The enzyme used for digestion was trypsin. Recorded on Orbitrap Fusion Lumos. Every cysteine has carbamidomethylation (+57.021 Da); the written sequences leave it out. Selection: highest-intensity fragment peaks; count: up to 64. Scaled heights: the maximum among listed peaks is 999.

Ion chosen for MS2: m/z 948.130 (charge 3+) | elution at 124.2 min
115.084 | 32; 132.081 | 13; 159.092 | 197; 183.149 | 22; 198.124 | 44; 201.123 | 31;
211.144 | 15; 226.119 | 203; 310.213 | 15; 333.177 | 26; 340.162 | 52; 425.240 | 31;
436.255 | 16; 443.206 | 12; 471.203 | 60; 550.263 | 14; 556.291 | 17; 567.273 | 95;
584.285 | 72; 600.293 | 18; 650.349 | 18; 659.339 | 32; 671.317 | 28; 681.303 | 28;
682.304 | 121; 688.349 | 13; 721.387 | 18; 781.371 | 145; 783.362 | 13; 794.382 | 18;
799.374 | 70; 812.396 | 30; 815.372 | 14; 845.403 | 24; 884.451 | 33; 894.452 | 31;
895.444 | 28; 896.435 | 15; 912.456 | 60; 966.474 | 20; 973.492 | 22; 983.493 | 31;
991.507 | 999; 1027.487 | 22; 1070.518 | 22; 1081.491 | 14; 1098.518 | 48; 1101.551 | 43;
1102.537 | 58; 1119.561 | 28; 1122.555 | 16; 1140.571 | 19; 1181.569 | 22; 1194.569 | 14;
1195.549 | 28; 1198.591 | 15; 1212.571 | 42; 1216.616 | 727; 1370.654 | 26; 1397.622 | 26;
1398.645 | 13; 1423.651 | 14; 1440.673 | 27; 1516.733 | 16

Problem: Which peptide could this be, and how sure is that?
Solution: EVPQNMLSQLADGGWPQPIVDAYGEK
Match confidence: confident, 99%

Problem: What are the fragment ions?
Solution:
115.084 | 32 unknown; 132.081 | 13 unknown; 159.092 | 197 W immonium; 183.149 | 22 int(PI-CO); 198.124 | 44 int(PQ-CO); 201.123 | 31 a2;
211.144 | 15 int(PI); 226.119 | 203 int(PQ); 310.213 | 15 int(PIV); 333.177 | 26 y3; 340.162 | 52 int(PQN); 425.240 | 31 int(PIVD);
436.255 | 16 int(PQPI); 443.206 | 12 unknown; 471.203 | 60 int(PQNM); 550.263 | 14 b5-H2O; 556.291 | 17 unknown; 567.273 | 95 y5;
584.285 | 72 int(PQNML); 600.293 | 18 y11-NH3++; 650.349 | 18 int(PQPIVD); 659.339 | 32 int(PIVDAY); 671.317 | 28 int(PQNMLS); 681.303 | 28 b6-H2O;
682.304 | 121 y6; 688.349 | 13 unknown; 721.387 | 18 unknown; 781.371 | 145 y7; 783.362 | 13 unknown; 794.382 | 18 b7-H2O;
799.374 | 70 unknown; 812.396 | 30 b7; 815.372 | 14 unknown; 845.403 | 24 unknown; 884.451 | 33 unknown; 894.452 | 31 y8;
895.444 | 28 unknown; 896.435 | 15 unknown; 912.456 | 60 unknown; 966.474 | 20 unknown; 973.492 | 22 y9-H2O; 983.493 | 31 unknown;
991.507 | 999 y9; 1027.487 | 22 b9; 1070.518 | 22 unknown; 1081.491 | 14 unknown; 1098.518 | 48 unknown; 1101.551 | 43 y10-H2O;
1102.537 | 58 y10-NH3; 1119.561 | 28 y10; 1122.555 | 16 b10-H2O; 1140.571 | 19 b10; 1181.569 | 22 unknown; 1194.569 | 14 b11-NH3;
1195.549 | 28 unknown; 1198.591 | 15 y11-H2O; 1212.571 | 42 unknown; 1216.616 | 727 y11; 1370.654 | 26 unknown; 1397.622 | 26 unknown;
1398.645 | 13 unknown; 1423.651 | 14 b14-NH3; 1440.673 | 27 b14; 1516.733 | 16 y14

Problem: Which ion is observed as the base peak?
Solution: m/z 991.507 represents y9, namely the last 9 residues (PIVDAYGEK), charge 1+.

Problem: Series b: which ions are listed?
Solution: b7, b9, b10 and b14.

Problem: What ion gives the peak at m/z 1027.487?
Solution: Identity of m/z 1027.487: b9 - the first 9 residues (EVPQNMLSQ), charge 1+.